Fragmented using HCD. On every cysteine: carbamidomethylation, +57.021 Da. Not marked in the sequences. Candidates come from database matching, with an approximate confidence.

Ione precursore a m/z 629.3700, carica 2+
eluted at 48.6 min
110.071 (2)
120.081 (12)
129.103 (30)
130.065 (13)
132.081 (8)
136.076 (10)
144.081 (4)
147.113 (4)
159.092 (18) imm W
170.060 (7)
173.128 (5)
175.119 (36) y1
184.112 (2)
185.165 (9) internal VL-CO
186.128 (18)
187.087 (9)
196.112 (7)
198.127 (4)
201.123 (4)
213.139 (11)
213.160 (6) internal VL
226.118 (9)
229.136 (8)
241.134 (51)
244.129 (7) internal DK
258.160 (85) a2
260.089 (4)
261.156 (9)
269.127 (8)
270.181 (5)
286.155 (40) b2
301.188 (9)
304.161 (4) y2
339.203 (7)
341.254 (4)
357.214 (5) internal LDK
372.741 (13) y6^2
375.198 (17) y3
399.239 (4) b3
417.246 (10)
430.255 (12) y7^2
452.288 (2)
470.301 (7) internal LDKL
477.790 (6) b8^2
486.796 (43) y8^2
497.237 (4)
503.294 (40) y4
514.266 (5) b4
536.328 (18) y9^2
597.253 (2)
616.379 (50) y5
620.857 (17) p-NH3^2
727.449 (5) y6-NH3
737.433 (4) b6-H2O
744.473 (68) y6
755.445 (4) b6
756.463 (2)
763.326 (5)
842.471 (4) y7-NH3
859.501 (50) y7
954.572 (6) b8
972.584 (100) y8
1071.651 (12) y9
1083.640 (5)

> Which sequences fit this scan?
{"WVLDKLKAER": "firm"}

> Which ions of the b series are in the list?
b2, b3, b4, b6 and b8.